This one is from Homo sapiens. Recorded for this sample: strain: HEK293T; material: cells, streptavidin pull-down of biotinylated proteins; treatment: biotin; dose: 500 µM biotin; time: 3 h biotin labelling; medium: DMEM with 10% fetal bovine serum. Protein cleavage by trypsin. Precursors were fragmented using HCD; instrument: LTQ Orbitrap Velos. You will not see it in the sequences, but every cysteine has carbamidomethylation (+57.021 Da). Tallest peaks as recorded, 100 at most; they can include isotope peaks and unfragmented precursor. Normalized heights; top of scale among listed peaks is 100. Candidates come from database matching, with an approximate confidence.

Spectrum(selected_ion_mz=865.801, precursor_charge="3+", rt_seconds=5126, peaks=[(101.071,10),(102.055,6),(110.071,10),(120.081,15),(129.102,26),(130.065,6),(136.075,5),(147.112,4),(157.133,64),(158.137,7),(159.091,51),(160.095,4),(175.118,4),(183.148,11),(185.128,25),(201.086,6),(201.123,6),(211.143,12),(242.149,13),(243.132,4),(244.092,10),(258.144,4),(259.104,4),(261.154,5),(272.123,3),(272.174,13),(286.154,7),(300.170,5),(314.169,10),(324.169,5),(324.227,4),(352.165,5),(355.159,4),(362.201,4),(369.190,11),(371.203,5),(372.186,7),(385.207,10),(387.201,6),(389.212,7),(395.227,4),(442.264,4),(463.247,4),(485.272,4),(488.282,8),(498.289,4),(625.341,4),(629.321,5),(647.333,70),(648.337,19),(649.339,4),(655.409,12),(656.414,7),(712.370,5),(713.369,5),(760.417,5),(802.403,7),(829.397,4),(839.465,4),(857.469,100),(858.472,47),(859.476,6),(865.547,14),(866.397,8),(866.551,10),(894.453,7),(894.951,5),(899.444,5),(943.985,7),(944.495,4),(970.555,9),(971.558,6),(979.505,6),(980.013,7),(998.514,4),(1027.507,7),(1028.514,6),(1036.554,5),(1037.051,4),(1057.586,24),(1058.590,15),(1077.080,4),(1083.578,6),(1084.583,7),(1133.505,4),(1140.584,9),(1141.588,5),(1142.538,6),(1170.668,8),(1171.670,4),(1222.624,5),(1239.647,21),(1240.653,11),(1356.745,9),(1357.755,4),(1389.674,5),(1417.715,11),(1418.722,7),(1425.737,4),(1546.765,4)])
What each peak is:
| m/z | ion |
|---|---|
| 147.11 | y1 +K |
| 362.20 | y3 +SQ |
| 463.25 | y4 +T |
| 647.33 | y6 +PS |
| 324.17 | y6++ |
| 760.42 | y7 +L |
| 857.47 | y8 +P |
| 970.56 | y9 +L |
| 1057.59 | y10 +S |
| 1170.67 | y11 +I |
| 1356.75 | y12 +W |
| 242.15 | b2 +LQ |
| 485.27 | b4 +KD |
| 1027.51 | b9 |
| 1140.58 | b10 +L |
| 1239.65 | b11 +V |
| 1425.74 | b12 +W |
| 129.10 | y1-H2O |
| 258.14 | y2-NH3 |
| 629.32 | y6-H2O |
| 839.47 | y8-H2O |
| 1222.62 | b11-NH3 |
| 183.15 | internal-LP-CO |
| 201.12 | internal-IS |
| 211.14 | internal-LP |
| 243.13 | internal-LE |
| 244.09 | internal-EN |
| 272.17 | internal-WI-CO |
| 286.15 | internal-VW |
| 300.17 | internal-WI |
| 324.23 | internal-LPL |
| 369.19 | internal-WIS-H2O |
| 372.19 | internal-QKD |
| 387.20 | internal-WIS |
| 395.23 | internal-PLPS |
| 101.07 | Q immonium |
| 102.06 | E immonium |
| 159.09 | W immonium |
| 160.10 | W immonium 13C |
| 648.34 | y6 13C |
| 649.34 | y6 13C2 |
| 858.47 | y8 13C |
| 859.48 | y8 13C2 |
| 971.56 | y9 13C |
| 1028.51 | b9 13C |
| 1058.59 | y10 13C |
| 1141.59 | b10 13C |
| 1171.67 | y11 13C |
| 1240.65 | b11 13C |
| 1357.76 | y12 13C |
Best match: LQKDLENEGLVWISLPLPSTSQK
Reliability: confident
Modified residues: none
Molecular formula: C117H191N29O37
Calculated mass: 2594.3956 Da
Share of listed intensity explained: 62%
Bonds covered: 14 of 22
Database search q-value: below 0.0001
Precursor neutral mass: 2594.381 Da
Residues whose order the peaks leave open: L1-Q2, K3-D4, L5-G9, P18-S19, S21-Q22
Likely co-fragmented peptide: AIEALKEFNEDGALAVLQQFKDSDLSHVQNK/4 at m/z 865.19, with b2 185.13, y2 261.15, b3 314.17, b4 385.21, y3 389.21, y4 488.28, b5 498.29, y5 625.34, y6 712.37, y10 1142.54